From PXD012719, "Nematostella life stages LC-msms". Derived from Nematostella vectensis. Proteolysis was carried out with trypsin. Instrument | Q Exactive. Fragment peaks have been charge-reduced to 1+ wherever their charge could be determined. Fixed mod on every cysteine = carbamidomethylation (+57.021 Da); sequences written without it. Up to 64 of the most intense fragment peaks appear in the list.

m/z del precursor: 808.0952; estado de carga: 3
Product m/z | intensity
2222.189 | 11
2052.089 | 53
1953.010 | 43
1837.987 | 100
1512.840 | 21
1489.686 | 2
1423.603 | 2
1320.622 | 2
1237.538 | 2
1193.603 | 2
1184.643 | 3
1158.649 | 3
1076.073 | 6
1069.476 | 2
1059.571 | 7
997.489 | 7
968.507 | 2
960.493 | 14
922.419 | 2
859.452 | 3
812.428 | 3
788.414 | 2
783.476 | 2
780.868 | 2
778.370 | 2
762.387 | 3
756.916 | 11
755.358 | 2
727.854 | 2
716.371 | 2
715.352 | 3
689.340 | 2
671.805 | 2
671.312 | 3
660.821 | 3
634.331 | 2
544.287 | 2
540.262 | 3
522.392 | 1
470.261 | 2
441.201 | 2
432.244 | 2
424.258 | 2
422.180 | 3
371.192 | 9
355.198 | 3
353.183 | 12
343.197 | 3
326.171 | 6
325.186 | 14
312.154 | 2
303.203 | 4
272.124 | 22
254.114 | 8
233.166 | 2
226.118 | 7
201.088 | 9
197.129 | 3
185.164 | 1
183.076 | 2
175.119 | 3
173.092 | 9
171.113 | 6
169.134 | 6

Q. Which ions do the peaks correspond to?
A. {"303.203": "y3", "432.244": "y4", "689.340": "y6", "788.414": "y7", "859.452": "y8", "960.493": "y9", "1059.571": "y10", "1158.649": "y11", "1512.840": "y14", "756.916": "y14(2+)", "1837.987": "y17", "1953.010": "y18", "2052.089": "y19", "1076.073": "y20(2+)", "2222.189": "y21", "201.088": "b2", "272.124": "b3", "371.192": "b4", "470.261": "b5", "812.428": "y15-H2O(2+)", "968.507": "y18-NH3(2+)", "183.076": "b2-H2O", "254.114": "b3-H2O", "353.183": "b4-H2O", "173.092": "a2", "343.197": "a4", "169.134": "internal-PV-CO", "171.113": "internal-AV", "197.129": "internal-PV", "312.154": "internal-VDP", "326.171": "internal-PVE", "355.198": "internal-PEK", "441.201": "internal-DPVE"}

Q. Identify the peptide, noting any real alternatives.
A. {"EAAVVDPVEPEKVVTAVQEEGVK": "99%"}